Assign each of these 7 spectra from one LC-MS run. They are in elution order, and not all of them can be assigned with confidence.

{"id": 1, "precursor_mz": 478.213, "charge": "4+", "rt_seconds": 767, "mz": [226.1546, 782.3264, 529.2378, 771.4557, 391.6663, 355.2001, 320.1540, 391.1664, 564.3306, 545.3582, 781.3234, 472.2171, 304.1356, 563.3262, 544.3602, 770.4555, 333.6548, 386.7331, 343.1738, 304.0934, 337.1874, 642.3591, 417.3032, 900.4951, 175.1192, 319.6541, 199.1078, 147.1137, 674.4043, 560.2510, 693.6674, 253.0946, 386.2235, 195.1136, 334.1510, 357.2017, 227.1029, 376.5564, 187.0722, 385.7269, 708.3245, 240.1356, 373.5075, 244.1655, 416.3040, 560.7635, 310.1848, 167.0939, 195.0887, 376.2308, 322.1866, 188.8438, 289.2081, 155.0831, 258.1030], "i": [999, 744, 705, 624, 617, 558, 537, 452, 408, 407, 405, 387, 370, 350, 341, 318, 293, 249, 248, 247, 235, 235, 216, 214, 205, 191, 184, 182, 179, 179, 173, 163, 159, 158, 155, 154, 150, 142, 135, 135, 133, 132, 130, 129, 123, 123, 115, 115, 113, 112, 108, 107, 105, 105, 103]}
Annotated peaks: -
Candidate: none found

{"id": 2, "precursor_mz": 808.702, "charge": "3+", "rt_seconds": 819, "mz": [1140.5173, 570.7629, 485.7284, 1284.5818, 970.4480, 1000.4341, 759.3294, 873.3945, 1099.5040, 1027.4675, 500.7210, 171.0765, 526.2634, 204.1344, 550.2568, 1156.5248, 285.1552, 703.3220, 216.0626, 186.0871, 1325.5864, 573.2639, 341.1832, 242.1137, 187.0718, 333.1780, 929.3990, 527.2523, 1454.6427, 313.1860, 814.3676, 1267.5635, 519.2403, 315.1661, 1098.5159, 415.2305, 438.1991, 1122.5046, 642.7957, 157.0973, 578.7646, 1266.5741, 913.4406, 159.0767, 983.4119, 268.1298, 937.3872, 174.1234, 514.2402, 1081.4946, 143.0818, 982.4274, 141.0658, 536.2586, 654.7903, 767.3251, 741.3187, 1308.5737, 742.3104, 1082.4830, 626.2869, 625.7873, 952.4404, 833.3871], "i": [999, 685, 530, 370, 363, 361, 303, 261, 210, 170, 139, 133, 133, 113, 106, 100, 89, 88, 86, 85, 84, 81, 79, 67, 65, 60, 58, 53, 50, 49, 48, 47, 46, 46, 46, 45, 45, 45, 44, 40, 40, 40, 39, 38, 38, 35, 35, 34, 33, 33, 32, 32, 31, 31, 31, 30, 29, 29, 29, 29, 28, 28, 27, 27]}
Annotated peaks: 204.1344 [y2]; 333.1780 [y3]; 519.2403 [y5]; 703.3220 [y7]; 873.3945 [y9]; 970.4480 [y10]; 485.7284 [y10²⁺]; 1027.4675 [y11]; 514.2402 [y11²⁺]; 1140.5173 [y12]; 570.7629 [y12²⁺]; 1325.5864 [y14]; 833.3871 [y18²⁺]; 187.0718 [b2]; 573.2639 [b6]; 759.3294 [b8]; 929.3990 [b10]; 1000.4341 [b11]; 500.7210 [b11²⁺]; 1099.5040 [b12]; 550.2568 [b12²⁺]; 1156.5248 [b13]; 578.7646 [b13²⁺]; 1284.5818 [b14]; 642.7957 [b14²⁺]; 1454.6427 [b16]; 315.1661 [y3-H2O]; 952.4404 [y10-H2O]; 1122.5046 [y12-H2O]; 625.7873 [y13-H2O²⁺]; 1308.5737 [y14-NH3]; 654.7903 [y14-NH3²⁺]; 741.3187 [b8-H2O]; 982.4274 [b11-H2O]; 983.4119 [b11-NH3]; 1081.4946 [b12-H2O]; 1082.4830 [b12-NH3]; 1266.5741 [b14-H2O]; 1267.5635 [b14-NH3]; 159.0767 [a2]; 143.0818 [internal P[+15.9949]G-CO]; 157.0973 [internal VG]; 171.0765 [internal P[+15.9949]G]; 186.0871 [internal GQ]; 242.1137 [internal QP[+15.9949]]; 268.1298 [internal P[+15.9949]GP]; 285.1552 [internal VGQ]; 341.1832 [internal P[+15.9949]GAV]; 438.1991 [internal P[+15.9949]GPP[+15.9949]G]; 526.2634 [internal P[+15.9949]GAVGQ]; 626.2869 [y13-H2O²⁺ iso1]
Candidate: GESGNKGEP[+15.9949]GAVGQP[+15.9949]GPP[+15.9949]GPSGEEGK
ID confidence: 75%

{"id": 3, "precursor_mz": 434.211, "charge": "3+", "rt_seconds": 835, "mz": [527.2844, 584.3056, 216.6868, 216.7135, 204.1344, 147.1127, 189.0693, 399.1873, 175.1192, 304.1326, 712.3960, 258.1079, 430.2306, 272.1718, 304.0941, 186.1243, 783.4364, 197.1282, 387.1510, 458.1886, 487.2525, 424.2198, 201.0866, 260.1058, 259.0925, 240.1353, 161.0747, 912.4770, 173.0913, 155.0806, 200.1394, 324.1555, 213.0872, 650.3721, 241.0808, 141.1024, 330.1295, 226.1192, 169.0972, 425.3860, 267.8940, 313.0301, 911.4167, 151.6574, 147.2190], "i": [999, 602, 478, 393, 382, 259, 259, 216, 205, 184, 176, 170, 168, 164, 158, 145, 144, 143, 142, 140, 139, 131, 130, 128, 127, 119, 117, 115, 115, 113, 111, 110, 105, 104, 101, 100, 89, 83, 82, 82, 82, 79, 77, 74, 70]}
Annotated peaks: 147.1127 [y1]; 204.1344 [y2]; 430.2306 [y4]; 527.2844 [y5]; 712.3960 [y6]; 783.4364 [y7]; 912.4770 [y8]; 189.0693 [b2]; 260.1058 [b3]; 186.1243 [y2-H2O]; 161.0747 [a2]; 258.1079 [internal GAE]; 324.1555 [internal PPE]; 330.1295 [internal AEE]; 387.1510 [internal GAEE]
Candidate: MGAEEAK[+57.0215]PPEGK
ID confidence: 55%
Competing matches: MGAEEAKPPE[+57.0215]GK (prob. 15%)

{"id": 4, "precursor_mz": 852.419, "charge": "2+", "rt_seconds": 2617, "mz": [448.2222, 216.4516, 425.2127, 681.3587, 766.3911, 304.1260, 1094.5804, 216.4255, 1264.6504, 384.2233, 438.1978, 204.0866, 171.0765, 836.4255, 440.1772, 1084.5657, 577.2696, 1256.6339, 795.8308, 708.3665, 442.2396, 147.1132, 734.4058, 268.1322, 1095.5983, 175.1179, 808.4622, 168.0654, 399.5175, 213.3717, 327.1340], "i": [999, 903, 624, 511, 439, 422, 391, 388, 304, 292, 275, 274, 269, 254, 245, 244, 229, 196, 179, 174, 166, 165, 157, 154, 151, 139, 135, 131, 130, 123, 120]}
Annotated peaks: 147.1132 [y1]; 448.2222 [y4]; 577.2696 [y5]; 1094.5804 [y10]; 1264.6504 [y12]; 681.3587 [y13²⁺]; 766.3911 [y15²⁺]; 440.1772 [b5]; 1256.6339 [b13]; 442.2396 [y8-NH3²⁺]; 438.1978 [internal P[+15.9949]GPP[+15.9949]G]
Candidate: GDP[+15.9949]GPP[+15.9949]GPPPLIEP[+15.9949]GMK
ID confidence: 35%

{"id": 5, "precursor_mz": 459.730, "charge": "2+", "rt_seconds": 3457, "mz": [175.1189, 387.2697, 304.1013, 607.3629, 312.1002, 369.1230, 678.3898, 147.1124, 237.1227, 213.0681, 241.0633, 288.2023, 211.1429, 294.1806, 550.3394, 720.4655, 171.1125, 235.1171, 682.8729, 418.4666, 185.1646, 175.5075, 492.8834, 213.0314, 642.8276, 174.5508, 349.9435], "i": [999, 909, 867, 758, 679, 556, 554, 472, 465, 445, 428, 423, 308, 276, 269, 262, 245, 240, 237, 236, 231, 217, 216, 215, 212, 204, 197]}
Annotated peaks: 175.1189 [y1]; 288.2023 [y2]; 387.2697 [y3]; 550.3394 [y4]; 607.3629 [y5]; 678.3898 [y6]; 241.0633 [b2]; 312.1002 [b3]; 369.1230 [b4]; 213.0681 [a2]
Candidate: C[+39.9949]PAGYVLR
ID confidence: 75%

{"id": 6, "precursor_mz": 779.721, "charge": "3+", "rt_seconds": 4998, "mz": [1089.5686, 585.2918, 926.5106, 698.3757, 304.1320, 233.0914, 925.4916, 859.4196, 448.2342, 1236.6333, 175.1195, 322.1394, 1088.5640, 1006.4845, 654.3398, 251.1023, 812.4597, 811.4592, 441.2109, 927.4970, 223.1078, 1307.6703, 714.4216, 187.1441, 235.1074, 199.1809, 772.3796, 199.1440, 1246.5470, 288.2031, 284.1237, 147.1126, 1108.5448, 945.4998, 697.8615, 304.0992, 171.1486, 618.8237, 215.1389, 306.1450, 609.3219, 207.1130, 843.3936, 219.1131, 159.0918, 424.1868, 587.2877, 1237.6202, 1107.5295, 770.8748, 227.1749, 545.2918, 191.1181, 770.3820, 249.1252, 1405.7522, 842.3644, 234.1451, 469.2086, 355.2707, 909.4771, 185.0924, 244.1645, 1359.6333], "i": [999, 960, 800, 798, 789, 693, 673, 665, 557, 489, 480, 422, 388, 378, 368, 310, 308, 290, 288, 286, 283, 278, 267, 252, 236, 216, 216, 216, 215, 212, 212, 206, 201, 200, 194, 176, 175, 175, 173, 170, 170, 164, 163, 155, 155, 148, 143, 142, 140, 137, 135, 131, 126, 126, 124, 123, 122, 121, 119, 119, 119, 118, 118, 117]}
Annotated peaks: 147.1126 [y1]; 609.3219 [y5]; 772.3796 [y6]; 859.4196 [y7]; 1006.4845 [y8]; 1107.5295 [y9]; 355.2707 [b3]; 714.4216 [b6]; 945.4998 [b9]; 927.4970 [b9-H2O]
Candidate: KLIMEVSSGPGETFSYSDFLK at M+2
ID confidence: 90%
Protein match: Allograft inflammatory factor 1 (AIF1, Q9BDK2); Protein positions: 88-108; Organism: Bos taurus; Residues the ladder does not order: K1-I3, M4-V6, S7-G9, P10-E12, S17-L20

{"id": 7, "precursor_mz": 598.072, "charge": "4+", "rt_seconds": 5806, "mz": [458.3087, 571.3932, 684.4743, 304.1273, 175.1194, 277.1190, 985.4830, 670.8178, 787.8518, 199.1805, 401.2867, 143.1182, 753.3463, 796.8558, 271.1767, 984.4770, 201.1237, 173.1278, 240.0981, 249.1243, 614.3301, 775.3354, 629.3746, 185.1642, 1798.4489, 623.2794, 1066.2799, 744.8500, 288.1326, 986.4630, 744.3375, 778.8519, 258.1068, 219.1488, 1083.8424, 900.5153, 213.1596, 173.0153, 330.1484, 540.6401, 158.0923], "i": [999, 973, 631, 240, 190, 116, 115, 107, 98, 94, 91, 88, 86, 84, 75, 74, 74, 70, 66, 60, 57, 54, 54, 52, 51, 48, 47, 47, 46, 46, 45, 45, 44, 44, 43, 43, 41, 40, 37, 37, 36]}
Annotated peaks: 175.1194 [y1]; 401.2867 [y3]; 458.3087 [y4]; 571.3932 [y5]; 684.4743 [y6]; 258.1068 [b2]; 623.2794 [b10²⁺]; 753.3463 [b12²⁺]; 796.8558 [b13²⁺]; 158.0923 [y1-NH3]; 271.1767 [y2-NH3]; 240.0981 [b2-H2O]; 670.8178 [b11-H2O²⁺]; 744.3375 [b12-H2O²⁺]; 787.8518 [b13-H2O²⁺]; 173.1278 [internal SL-CO]; 185.1642 [internal VL-CO]; 201.1237 [internal SL]; 213.1596 [internal VL]
Candidate: EQAQQTHH[+57.0215]EVLM[+15.9949]SLILGLLR
ID confidence: 15%
Competing matches: EQAQQTH[+57.0215]HEVLM[+15.9949]SLILGLLR (prob. 15%)

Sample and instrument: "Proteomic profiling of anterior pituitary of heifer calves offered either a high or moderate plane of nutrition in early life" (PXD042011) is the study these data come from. The sample is from Bos taurus. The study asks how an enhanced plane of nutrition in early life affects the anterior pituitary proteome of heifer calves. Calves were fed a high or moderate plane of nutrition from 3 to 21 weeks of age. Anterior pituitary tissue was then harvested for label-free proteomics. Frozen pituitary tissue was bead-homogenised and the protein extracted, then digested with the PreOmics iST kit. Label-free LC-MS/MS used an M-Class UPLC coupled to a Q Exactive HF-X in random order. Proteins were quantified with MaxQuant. The sample: material: anterior pituitary; time: 21 weeks of age. Proteolytic enzyme: trypsin. Dissociation method: HCD.